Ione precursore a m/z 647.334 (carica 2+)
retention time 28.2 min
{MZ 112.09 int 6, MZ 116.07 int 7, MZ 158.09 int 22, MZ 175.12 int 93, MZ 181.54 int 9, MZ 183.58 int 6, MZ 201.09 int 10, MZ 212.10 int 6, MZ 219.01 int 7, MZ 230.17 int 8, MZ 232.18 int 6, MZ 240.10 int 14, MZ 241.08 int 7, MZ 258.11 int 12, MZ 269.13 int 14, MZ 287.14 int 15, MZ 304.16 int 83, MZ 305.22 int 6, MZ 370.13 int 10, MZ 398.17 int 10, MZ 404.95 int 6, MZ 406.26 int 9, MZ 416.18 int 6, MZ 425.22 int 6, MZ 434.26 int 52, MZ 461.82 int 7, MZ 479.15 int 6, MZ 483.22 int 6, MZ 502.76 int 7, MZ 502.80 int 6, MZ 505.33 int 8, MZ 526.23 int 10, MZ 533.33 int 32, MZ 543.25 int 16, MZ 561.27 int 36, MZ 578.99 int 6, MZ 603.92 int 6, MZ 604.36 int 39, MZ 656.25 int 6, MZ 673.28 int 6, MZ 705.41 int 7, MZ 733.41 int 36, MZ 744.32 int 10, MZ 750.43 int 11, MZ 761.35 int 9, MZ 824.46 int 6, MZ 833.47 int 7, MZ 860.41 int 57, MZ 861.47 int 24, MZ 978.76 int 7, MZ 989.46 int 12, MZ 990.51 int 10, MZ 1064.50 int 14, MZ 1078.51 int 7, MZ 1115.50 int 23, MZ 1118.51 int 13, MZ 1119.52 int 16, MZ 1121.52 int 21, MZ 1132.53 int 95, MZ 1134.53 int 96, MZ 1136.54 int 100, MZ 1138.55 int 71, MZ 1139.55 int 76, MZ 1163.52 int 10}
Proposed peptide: [TMTpro]-EVAEQEER, 99%
Modified residues: a TMTpro tag on the N-terminus
Calculated monoisotopic mass: 1292.6533 Da
Matched intensity: 46%
Order taken from the database: none
Interpreted peaks:
{MZ 112.09 int 6 annotation imm. R-NH3, MZ 116.07 int 7 annotation unassigned, MZ 158.09 int 22 annotation y_1-NH3, MZ 175.12 int 93 annotation y_1, MZ 181.54 int 9 annotation unassigned, MZ 183.58 int 6 annotation unassigned, MZ 201.09 int 10 annotation internal-AE, MZ 212.10 int 6 annotation unassigned, MZ 219.01 int 7 annotation unassigned, MZ 230.17 int 8 annotation unassigned, MZ 232.18 int 6 annotation unassigned, MZ 240.10 int 14 annotation internal-EQ-H2O, MZ 241.08 int 7 annotation unassigned, MZ 258.11 int 12 annotation internal-EQ, MZ 269.13 int 14 annotation unassigned, MZ 287.14 int 15 annotation y_2-NH3, MZ 304.16 int 83 annotation y_2, MZ 305.22 int 6 annotation tag ion, MZ 370.13 int 10 annotation unassigned, MZ 398.17 int 10 annotation unassigned, MZ 404.95 int 6 annotation unassigned, MZ 406.26 int 9 annotation a_1, MZ 416.18 int 6 annotation y_3-NH3, MZ 425.22 int 6 annotation unassigned, MZ 434.26 int 52 annotation b_1, MZ 461.82 int 7 annotation unassigned, MZ 479.15 int 6 annotation unassigned, MZ 483.22 int 6 annotation unassigned, MZ 502.76 int 7 annotation unassigned, MZ 502.80 int 6 annotation unassigned, MZ 505.33 int 8 annotation a_2, MZ 526.23 int 10 annotation unassigned, MZ 533.33 int 32 annotation b_2, MZ 543.25 int 16 annotation y_4-H2O, MZ 561.27 int 36 annotation y_4, MZ 578.99 int 6 annotation unassigned, MZ 603.92 int 6 annotation unassigned, MZ 604.36 int 39 annotation b_3, MZ 656.25 int 6 annotation unassigned, MZ 673.28 int 6 annotation y_5-NH3, MZ 705.41 int 7 annotation a_4, MZ 733.41 int 36 annotation b_4, MZ 744.32 int 10 annotation y_6-NH3, MZ 750.43 int 11 annotation unassigned, MZ 761.35 int 9 annotation y_6, MZ 824.46 int 6 annotation unassigned, MZ 833.47 int 7 annotation a_5, MZ 860.41 int 57 annotation y_7, MZ 861.47 int 24 annotation b_5, MZ 978.76 int 7 annotation unassigned, MZ 989.46 int 12 annotation unassigned, MZ 990.51 int 10 annotation b_6, MZ 1064.50 int 14 annotation unassigned, MZ 1078.51 int 7 annotation unassigned, MZ 1115.50 int 23 annotation unassigned, MZ 1118.51 int 13 annotation unassigned, MZ 1119.52 int 16 annotation unassigned, MZ 1121.52 int 21 annotation unassigned, MZ 1132.53 int 95 annotation unassigned, MZ 1134.53 int 96 annotation unassigned, MZ 1136.54 int 100 annotation unassigned, MZ 1138.55 int 71 annotation unassigned, MZ 1139.55 int 76 annotation unassigned, MZ 1163.52 int 10 annotation unassigned}

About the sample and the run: Sample source (organism): Mus musculus. Recorded for this sample: strain: Ts65Dn x B6C3F1 offspring; material: cerebral cortex synaptic fraction; extract: Triton-insoluble synaptic fraction. The protease here was trypsin. Spectrometer: Orbitrap Fusion.